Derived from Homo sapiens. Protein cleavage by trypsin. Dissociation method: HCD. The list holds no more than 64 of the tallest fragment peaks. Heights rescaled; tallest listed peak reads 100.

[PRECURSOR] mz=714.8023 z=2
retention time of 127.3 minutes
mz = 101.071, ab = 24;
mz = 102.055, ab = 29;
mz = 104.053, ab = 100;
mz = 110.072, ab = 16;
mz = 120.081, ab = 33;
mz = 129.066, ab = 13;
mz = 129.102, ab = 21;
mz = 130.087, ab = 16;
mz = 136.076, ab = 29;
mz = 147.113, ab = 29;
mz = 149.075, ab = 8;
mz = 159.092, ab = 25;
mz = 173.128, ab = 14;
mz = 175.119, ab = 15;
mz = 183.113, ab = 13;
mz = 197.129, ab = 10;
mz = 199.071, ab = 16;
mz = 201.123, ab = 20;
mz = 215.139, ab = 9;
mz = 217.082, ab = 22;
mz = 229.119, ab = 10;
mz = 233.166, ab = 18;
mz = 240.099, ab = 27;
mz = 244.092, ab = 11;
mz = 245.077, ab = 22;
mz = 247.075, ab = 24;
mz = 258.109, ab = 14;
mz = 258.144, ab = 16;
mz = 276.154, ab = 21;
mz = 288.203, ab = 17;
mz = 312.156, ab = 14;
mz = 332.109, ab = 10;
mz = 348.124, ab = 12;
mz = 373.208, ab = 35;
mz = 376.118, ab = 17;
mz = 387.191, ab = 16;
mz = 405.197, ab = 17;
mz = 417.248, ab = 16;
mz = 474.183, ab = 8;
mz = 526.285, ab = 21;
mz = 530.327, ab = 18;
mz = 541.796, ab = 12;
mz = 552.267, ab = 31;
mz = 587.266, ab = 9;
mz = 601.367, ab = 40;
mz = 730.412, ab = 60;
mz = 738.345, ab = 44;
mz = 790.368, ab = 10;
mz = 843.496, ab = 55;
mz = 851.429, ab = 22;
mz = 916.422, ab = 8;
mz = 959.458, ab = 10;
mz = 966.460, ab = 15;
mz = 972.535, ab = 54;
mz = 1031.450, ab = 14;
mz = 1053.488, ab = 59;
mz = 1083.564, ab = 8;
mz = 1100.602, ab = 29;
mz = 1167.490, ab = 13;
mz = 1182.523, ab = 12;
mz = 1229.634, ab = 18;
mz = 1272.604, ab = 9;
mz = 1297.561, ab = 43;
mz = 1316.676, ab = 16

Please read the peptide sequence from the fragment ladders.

Precursor: m/z 714.8023; charge: 2+; neutral mass: 1427.590 Da.

In the y series, reading runs from the C-terminus and begins at water plus a proton (19.018):
y1 147.113: +128.095 = K
y2 276.154: +129.041 = E
y3 405.197: +129.043 = E
y4 552.267: +147.070 = F
y5 738.345: +186.078 = W
y6 851.429: +113.084 = L/I
y7 966.460: +115.031 = D
y8 1053.488: +87.028 = S
y9 1182.523: +129.035 = E
y10 1297.561: +115.038 = possibly D
MH+ minus the last y ion: 131.04 = M

b series, read from the N-terminus, beginning at a proton (1.007):
b2 247.075: +246.068 = a gap that fits D + M (order open)
b3 376.118: +129.043 = E

These steps get as far as M<gap 115.038>ESDLWFEEK, leaving the gaps open. Any L could be I.

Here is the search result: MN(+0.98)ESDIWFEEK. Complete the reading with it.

115.038: N(+0.98), 115.027 by calculation
Total: 1427.591 Da calculated, 1427.590 Da from the precursor.

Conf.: 0.99
Peaks accounted for: E immonium = 102.06; M immonium = 104.05; F immonium = 120.08; y1-H2O = 129.10; y1-NH3 = 130.09; y1 = 147.11; W immonium = 159.09; b2 = 247.08; y2-H2O = 258.14; y2 = 276.15; internal N(+0.98)ES = 332.11; a3 = 348.12; b3 = 376.12; y3-H2O = 387.19; y3 = 405.20; y4 = 552.27; y5 = 738.35; y6 = 851.43; y7 = 966.46; y8 = 1053.49; y9 = 1182.52; y10 = 1297.56
Probable co-eluting peptide: LSEQELEALELR [z=2] - y1 = 175.12; b2 = 201.12; y2 = 288.20; y3 = 417.25; y4 = 530.33; b5 = 587.27; y5 = 601.37; y6 = 730.41; y7 = 843.50; y8 = 972.54; y10 = 1229.63; y11 = 1316.68